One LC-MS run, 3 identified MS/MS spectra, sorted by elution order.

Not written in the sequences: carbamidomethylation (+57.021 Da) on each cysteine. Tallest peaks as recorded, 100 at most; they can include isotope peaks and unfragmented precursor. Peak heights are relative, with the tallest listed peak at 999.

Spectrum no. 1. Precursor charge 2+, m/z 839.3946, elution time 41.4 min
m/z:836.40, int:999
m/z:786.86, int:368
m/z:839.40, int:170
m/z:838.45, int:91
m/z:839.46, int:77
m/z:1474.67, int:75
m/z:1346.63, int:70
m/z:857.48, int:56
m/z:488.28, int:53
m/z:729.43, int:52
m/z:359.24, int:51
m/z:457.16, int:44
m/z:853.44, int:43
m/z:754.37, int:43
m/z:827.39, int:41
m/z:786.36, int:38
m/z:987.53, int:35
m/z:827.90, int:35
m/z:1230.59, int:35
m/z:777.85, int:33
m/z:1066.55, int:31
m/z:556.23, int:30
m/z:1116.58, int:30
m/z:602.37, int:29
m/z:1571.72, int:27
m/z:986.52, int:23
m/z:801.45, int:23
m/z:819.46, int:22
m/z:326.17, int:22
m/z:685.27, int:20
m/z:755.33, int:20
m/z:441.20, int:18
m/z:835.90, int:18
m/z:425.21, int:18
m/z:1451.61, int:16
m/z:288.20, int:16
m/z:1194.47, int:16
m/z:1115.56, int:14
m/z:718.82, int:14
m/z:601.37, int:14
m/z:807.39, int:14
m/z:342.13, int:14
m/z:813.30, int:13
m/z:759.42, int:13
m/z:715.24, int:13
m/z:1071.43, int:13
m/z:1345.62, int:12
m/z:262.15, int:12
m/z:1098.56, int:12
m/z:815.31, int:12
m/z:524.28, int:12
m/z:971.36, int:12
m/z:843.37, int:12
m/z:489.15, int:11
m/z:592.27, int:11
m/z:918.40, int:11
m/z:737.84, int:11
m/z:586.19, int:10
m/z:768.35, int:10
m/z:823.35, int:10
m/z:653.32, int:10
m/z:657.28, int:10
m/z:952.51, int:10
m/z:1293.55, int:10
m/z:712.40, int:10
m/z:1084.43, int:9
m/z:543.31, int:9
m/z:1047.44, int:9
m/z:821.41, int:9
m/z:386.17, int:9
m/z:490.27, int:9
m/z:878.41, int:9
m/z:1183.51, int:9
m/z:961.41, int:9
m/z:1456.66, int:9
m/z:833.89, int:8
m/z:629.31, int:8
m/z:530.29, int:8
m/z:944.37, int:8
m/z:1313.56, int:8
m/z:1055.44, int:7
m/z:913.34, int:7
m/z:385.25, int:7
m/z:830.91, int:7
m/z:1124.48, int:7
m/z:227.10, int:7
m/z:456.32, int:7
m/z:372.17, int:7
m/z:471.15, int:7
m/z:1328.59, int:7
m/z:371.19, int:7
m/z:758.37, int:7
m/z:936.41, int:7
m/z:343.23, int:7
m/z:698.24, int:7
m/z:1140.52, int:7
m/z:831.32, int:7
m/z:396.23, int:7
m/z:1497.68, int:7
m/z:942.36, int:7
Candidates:
- LISAVM[Oxidation]EYYTGSDGR (confidence 90%)
Formula: C72H112N18O26S
Order not shown by the fragments: S3-A4, T10-R15
Peak labels:
y6 592.27
y7 +Y 755.33
y8 +Y 918.40
y9 +E 1047.44
y10 +M[Oxidation] 1194.47
y11 +V 1293.55
y13 +SA 1451.61
b4 385.25
parent-CH4SO++ 807.39
parent++ 839.40

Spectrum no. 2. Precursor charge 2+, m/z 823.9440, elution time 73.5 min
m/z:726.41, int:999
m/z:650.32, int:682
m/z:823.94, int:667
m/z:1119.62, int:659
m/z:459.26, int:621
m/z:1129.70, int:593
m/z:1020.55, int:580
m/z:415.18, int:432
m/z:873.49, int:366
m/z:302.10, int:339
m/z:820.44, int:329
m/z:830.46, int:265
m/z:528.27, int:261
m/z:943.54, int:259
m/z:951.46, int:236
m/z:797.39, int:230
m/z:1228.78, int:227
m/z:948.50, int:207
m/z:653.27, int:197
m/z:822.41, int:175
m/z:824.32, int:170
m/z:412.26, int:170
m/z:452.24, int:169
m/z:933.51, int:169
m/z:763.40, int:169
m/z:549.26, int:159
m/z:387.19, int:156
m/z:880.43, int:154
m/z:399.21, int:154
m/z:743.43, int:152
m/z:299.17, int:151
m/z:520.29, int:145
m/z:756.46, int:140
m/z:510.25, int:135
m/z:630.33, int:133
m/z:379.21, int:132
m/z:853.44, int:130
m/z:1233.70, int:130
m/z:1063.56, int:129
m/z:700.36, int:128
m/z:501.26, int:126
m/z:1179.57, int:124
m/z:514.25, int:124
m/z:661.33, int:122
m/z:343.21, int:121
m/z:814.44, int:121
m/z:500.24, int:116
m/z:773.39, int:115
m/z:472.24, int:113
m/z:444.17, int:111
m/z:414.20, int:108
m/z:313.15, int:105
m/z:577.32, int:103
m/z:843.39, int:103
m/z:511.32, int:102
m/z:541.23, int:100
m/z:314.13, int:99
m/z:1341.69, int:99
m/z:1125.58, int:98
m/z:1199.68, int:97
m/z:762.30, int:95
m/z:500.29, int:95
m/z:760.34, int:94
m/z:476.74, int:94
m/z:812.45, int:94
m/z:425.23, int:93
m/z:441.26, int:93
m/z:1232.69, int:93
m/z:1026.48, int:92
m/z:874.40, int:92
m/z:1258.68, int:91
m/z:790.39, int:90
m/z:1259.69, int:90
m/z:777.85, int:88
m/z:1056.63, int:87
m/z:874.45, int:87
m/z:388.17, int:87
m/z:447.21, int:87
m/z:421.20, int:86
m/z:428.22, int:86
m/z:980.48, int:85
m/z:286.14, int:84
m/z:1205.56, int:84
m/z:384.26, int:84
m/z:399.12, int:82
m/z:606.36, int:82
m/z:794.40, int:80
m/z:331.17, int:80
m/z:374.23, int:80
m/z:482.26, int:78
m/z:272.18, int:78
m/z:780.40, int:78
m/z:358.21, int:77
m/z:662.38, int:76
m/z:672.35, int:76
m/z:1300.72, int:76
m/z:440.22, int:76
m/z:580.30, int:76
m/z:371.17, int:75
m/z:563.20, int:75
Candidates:
- DEGLIVFFPGIPGSAK (confidence 90%)
Formula: C78H119N17O22
Order not shown by the fragments: D1-G3, P9-I11, P12-K16
Peak labels:
y5 459.26
y8 +PGI 726.41
y9 +F 873.49
y10 +F 1020.55
y11 +V 1119.62
y12 +I 1232.69
b3 +DEG 302.10
b4 +L 415.18
b5 +I 528.27
b5-H2O 510.25
parent++ 823.94
int PGSA 313.15
y12 isotope 1233.70

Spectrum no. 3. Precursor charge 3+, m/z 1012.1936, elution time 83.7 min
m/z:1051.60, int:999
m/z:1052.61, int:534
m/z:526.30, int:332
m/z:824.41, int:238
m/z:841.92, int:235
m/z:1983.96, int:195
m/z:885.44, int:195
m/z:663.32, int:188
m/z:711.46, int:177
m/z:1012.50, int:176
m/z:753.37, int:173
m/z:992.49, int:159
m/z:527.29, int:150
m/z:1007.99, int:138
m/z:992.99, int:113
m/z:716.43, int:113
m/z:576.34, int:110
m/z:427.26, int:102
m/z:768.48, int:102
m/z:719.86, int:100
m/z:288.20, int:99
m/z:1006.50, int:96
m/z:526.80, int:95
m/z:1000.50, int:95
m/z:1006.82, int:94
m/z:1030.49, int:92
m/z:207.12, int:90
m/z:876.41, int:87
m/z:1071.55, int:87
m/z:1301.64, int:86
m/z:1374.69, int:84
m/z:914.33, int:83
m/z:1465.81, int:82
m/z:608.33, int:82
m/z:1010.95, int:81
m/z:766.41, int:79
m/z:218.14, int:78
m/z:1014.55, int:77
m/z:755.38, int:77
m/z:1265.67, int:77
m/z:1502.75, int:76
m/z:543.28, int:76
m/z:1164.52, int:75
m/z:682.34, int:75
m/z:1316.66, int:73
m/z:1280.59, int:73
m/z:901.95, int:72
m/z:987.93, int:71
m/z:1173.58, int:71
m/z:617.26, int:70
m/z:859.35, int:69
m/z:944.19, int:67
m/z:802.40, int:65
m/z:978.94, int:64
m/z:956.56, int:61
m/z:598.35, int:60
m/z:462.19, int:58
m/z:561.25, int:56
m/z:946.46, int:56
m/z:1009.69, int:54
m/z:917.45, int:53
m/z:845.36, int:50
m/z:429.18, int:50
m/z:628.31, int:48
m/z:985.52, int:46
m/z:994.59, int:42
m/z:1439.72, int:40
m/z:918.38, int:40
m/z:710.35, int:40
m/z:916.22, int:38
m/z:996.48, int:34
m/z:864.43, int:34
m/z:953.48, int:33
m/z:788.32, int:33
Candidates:
- QDPDILAANASSAALMLSDVPWGGPIGVIR (confidence 85%)
- other (confidence 15%)
Formula: C134H216N36O42S
Order not shown by the fragments: Q1-L6, N9-M16, L17-V20, P21-W22, G24-V28, I29-R30
Peak labels:
y2 +IR 288.20
y7 711.46
y8 +G 768.48
y10 +PW 1051.60
y10++ 526.30
y14 1465.81
b6 682.34
b7 +A 753.37
b8 +A 824.41
b20 1983.96
y4-NH3 427.26
y10++ isotope 526.80
y10 isotope 1052.61

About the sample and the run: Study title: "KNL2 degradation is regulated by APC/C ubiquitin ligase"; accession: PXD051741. This one is from Arabidopsis thaliana. The study asks how the kinetochore protein KNL2 is degraded in Arabidopsis and tests the role of the APC/C ubiquitin ligase. Tagged KNL2 was affinity-purified from Arabidopsis suspension cells, and the co-purified proteins were identified by gel-based LC-MS/MS to find interaction partners, including ubiquitin-pathway proteins. Recorded for this sample: extract: IgG bead affinity purification, in-gel tryptic digest. For digestion, trypsin was used. Acquired on maXis.